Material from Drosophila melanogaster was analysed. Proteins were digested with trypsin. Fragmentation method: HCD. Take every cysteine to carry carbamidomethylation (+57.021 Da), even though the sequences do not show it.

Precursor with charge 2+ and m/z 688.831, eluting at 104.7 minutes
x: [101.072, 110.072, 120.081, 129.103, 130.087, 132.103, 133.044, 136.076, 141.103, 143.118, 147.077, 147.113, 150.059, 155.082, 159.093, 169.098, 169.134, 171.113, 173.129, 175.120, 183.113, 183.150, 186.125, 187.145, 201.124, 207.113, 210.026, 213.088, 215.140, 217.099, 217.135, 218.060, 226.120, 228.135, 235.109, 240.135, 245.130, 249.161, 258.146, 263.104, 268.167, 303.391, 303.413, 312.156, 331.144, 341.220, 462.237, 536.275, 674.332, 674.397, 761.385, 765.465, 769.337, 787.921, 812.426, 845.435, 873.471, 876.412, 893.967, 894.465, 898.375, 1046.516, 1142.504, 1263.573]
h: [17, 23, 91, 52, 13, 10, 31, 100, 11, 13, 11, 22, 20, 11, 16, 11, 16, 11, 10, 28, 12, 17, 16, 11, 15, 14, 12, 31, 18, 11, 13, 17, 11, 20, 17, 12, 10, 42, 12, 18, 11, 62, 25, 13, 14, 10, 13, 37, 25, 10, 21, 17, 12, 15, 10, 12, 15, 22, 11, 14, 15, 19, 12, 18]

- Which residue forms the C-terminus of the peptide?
  The residue is lysine (K).

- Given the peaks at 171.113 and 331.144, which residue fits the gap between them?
  Difference 160.031, in line with cysteine (C) with carbamidomethylation (residue mass 160.031).

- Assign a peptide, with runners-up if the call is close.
  * IGCGIDGLEWEK | 99%

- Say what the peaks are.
  - 147.113: y1
- 462.237: y3
- 761.385: y6
- 876.412: y7
- 1046.516: y9
- 1263.573: y11
- 171.113: b2
- 331.144: b3
- 129.103: y1-H2O
- 130.087: y1-NH3
- 258.146: y2-H2O
- 143.118: a2
- 133.044: immonium C(cam)
- 159.093: immonium W

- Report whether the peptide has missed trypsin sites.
  None were missed.

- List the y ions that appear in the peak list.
  y1, y3, y6, y7, y9 and y11.

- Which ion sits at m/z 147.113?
  The peak at m/z 147.113 belongs to y1, i.e. the last residue (K), charge 1+.

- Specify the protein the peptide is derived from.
  ADP-ribose glycohydrolase OARD1 (Targ1, Q8IPU1), residues 135 to 146.